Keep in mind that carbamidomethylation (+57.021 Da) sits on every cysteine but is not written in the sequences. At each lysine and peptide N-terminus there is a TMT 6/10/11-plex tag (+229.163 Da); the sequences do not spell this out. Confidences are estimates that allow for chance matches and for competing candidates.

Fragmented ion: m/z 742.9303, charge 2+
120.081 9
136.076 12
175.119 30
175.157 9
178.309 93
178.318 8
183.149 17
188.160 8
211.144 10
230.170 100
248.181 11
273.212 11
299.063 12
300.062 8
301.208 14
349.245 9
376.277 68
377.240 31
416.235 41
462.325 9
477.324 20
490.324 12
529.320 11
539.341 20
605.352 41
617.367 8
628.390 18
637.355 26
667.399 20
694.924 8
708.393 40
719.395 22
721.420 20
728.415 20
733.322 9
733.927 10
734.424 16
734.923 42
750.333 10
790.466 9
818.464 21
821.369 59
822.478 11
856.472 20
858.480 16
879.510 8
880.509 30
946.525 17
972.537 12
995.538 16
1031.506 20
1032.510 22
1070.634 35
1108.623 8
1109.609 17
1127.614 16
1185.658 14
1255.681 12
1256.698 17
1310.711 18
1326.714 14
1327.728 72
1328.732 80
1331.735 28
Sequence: FLDNVQYK
Conf.: 99%
Formula: C64[13C]8H111N13[15N]2O18
Error: +1.3 ppm
Cleavages seen: 7 of 7
Measured neutral mass: 1483.846 Da
Residues the ladder does not order: none
Peak labels:
120.081,immonium F
136.076,immonium Y
230.170,whole tag
349.245,a1
376.277,y1
377.240,b1
462.325,a2
490.324,b2
539.341,y2
605.352,b3
667.399,y3
719.395,b4
733.927,prec-18^2
734.424,prec-17^2
790.466,a5
818.464,b5
880.509,y5
946.525,b6
995.538,y6
1108.623,y7

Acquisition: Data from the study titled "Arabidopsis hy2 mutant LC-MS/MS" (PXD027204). In terms of species, the sample is from Arabidopsis thaliana. The sample: strain: Col-4; material: seedlings; genotype: wild type; medium: half-strength Murashige and Skoog, 1% sucrose, agar; fraction: 5. Protease for the digest: trypsin. The mass spectrometer used was Orbitrap Fusion Lumos, with HCD as the fragmentation method.